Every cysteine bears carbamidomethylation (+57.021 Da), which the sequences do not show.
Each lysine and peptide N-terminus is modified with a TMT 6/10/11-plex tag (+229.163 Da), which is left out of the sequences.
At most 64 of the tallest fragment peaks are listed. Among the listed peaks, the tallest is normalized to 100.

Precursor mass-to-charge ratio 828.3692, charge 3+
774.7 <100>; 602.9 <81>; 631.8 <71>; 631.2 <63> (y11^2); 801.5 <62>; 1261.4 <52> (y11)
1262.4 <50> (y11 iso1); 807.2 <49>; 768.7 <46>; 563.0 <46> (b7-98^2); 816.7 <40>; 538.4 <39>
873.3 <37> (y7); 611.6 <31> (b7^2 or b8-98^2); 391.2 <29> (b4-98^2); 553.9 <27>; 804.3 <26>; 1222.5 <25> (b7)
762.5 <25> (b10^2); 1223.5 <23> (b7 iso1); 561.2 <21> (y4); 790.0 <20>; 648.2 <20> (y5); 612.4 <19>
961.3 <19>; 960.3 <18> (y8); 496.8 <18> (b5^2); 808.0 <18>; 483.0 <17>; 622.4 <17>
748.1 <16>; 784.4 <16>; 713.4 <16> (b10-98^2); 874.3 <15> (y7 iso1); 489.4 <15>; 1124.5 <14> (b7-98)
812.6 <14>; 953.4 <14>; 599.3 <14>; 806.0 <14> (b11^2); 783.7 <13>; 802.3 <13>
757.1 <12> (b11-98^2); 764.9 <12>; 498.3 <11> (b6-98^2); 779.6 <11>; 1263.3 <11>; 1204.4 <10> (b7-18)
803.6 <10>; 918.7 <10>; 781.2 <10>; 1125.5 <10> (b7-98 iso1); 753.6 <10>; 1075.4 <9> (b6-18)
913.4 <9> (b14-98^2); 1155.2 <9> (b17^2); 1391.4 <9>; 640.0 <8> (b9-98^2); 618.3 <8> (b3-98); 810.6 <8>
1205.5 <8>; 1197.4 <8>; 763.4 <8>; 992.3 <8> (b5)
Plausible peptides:
* RYS(ph)YLTEPGM(ox)SPQSPCER 0.98
Theoretical neutral mass: 2482.0861 Da
Share of listed intensity explained: 41%
Backbone bonds with an ion: 7 of 17

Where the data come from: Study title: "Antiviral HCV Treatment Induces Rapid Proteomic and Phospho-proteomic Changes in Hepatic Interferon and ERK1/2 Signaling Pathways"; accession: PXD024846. Sample origin: Homo sapiens. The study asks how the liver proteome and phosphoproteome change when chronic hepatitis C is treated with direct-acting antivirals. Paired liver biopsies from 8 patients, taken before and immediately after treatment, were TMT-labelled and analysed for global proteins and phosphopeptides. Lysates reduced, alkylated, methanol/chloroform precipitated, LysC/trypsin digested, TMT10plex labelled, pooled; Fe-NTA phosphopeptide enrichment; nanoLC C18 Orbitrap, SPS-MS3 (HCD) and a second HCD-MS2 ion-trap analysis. The sample: material: liver biopsy; clinical group: chronic hepatitis C virus infection; treatment: before and after direct-acting antiviral therapy mixed in TMT plex. Acquisition instrument: Orbitrap Fusion. Fragments were measured at unit resolution, so match them within 0.5 m/z.